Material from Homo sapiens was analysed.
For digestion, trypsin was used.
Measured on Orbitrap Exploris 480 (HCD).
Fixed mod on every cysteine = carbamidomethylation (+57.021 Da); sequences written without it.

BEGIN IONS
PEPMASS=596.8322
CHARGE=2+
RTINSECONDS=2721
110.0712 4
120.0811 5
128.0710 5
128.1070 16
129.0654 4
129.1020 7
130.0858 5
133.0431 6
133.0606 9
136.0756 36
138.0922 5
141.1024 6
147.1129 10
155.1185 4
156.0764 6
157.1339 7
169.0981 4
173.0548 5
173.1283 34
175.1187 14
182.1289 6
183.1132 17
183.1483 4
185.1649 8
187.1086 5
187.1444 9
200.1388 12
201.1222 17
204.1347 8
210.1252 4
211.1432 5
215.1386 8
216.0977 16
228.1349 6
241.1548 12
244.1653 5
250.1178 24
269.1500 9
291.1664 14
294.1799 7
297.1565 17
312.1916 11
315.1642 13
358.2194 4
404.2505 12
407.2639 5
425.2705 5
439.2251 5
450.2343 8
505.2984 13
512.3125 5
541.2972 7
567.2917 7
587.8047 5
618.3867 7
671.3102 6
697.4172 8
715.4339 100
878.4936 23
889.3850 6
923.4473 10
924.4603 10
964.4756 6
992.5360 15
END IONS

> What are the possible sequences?
VTNYPLTISGK
Confidence: secure, 99%
Close rivals: -

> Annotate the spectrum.
ion	m/z
y1-H2O	129.10
y1-NH3	130.09
imm(Y)	136.08
y1	147.11
a2	173.13
b2-H2O	183.11
PL-CO internal	183.15
y2-NH3	187.11
LT-CO internal	187.14
b2	201.12
y2	204.13
PL internal	211.14
LT internal	215.14
TN internal	216.10
y3	291.17
PLT-H2O internal	294.18
b3-H2O	297.16
PLT internal	312.19
b3	315.16
y7++	358.22
y4	404.25
y5	505.30
y6	618.39
y7-H2O	697.42
y7	715.43
y8	878.49
y9	992.54

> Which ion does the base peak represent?
The ion at m/z 715.4339 is y7, corresponding to the last 7 residues (PLTISGK), charge 1+.

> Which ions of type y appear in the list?
y1, y2, y3, y4, y5, y6, y7, y8 and y9.